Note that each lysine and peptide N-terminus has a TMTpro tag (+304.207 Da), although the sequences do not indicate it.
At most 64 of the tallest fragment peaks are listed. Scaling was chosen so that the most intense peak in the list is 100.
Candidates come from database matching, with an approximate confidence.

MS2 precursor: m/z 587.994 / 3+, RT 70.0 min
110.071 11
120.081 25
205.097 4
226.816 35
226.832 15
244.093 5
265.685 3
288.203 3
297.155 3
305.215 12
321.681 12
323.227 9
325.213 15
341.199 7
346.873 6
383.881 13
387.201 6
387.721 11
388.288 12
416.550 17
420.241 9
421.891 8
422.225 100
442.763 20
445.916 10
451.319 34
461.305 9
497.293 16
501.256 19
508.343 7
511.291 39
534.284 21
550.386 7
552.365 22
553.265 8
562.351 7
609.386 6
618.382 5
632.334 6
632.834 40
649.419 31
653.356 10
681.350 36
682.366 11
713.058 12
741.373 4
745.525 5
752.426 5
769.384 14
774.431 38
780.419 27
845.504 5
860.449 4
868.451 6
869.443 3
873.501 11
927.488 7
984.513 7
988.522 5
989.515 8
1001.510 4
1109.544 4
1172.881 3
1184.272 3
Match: DNFVFGEPTK [99%]
PTMs: only the fixed ones; Backbone bonds with an ion: 9 of 9; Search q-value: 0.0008; Measured neutral mass: 1760.960 Da
Peak labels:
120.081 imm(F)
305.215 intact tag
325.213 y3²⁺
420.241 b1
451.319 y1
534.284 b2
552.365 y2
649.419 y3
653.356 a3
681.350 b3
752.426 a4
780.419 b4
927.488 b5
984.513 b6

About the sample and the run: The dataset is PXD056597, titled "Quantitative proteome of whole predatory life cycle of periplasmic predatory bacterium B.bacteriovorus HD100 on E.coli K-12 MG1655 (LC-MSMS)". The sample was taken from Bdellovibrio bacteriovorus HD100. Digestion of the proteins employed trypsin. Measurements were performed with Orbitrap Fusion Lumos as the instrument.